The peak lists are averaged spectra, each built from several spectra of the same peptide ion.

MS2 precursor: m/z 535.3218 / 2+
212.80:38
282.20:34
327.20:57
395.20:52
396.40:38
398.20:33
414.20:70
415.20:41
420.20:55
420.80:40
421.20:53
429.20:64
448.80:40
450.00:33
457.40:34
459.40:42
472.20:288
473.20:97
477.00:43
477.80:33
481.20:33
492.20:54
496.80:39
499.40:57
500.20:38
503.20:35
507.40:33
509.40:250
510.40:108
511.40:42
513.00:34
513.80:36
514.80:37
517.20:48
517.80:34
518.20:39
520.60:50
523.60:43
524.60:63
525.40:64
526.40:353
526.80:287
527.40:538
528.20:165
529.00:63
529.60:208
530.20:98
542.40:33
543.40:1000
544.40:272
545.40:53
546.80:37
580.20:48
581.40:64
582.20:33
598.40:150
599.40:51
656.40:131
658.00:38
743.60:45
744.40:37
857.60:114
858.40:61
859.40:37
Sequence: VLNSIAPTVR
Estimated probability: 0.99
Chemical formula: C47H84N14O14
Calculated mass: 1068.6291 Da
Share of listed intensity explained: 58%
Backbone bonds with an ion: 5 of 9
Peak identities:
327.20: b3
414.20: b4
472.20: y4
473.20: y4 isotope
509.40: b5-H2O
525.40: y5-H2O
526.40: p-H2O(2+)
527.40: b5
543.40: y5
544.40: y5 isotope
581.40: b6-NH3
598.40: b6
599.40: b6 isotope
656.40: y6
743.60: y7
857.60: y8
858.40: y8 isotope

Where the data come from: Organism: Danio rerio. MS/MS fragmentation: CID. The fragment scans are low resolution (about ±0.5 m/z).